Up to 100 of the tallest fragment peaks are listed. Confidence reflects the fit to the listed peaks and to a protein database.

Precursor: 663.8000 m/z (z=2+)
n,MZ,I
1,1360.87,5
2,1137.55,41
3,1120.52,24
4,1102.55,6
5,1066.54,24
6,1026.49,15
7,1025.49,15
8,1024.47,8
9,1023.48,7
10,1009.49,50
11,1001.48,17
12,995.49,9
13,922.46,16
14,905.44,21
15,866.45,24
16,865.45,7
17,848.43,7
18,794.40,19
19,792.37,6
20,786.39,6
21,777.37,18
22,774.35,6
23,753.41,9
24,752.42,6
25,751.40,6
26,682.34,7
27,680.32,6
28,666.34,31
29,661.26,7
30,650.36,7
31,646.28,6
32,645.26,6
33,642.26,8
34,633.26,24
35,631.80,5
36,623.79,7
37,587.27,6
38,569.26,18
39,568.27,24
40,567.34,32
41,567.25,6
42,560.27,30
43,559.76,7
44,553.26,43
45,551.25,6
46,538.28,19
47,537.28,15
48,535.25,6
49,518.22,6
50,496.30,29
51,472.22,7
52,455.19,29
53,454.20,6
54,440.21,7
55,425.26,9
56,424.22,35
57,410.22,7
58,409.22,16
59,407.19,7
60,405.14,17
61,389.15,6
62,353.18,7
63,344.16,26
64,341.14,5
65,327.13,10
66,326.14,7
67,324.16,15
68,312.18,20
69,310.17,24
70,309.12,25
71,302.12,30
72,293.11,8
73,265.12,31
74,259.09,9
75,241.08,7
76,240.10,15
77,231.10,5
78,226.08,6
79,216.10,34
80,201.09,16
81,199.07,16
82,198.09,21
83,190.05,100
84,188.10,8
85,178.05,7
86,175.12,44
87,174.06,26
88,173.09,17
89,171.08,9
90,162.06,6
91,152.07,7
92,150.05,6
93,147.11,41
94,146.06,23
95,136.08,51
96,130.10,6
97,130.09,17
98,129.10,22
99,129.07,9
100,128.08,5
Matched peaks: 147.11 is y1; 310.17 is y2; 424.22 is y3; 553.26 is y4; 666.34 is y5; 794.40 is y6; 922.46 is y7; 1009.49 is y8; 1137.55 is y9; 190.05 is b1; 405.14 is b3; 661.26 is b5; 774.35 is b6; 129.10 is y1-H2O; 130.09 is y1-NH3; 407.19 is y3-NH3; 535.25 is y4-H2O; 777.37 is y6-NH3; 905.44 is y7-NH3; 1120.52 is y9-NH3; 560.27 is y9-H2O^2; 341.14 is b3-CH4SO; 162.06 is a1; 326.14 is internal-QSQ-H2O; 344.16 is internal-QSQ; 472.22 is internal-QSQQ; 136.08 is imm(Y)
Possible peptides:
* [Acetyl]-M[Oxidation]QSQQLENYK (0.90)
Elemental formula: C55H87N15O21S | Calculated monoisotopic mass: 1325.5922 Da | Precursor mass error: -5.1 ppm | Bond coverage: 9 of 9

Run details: The sample was prepared from Homo sapiens. Fragmentation used: HCD.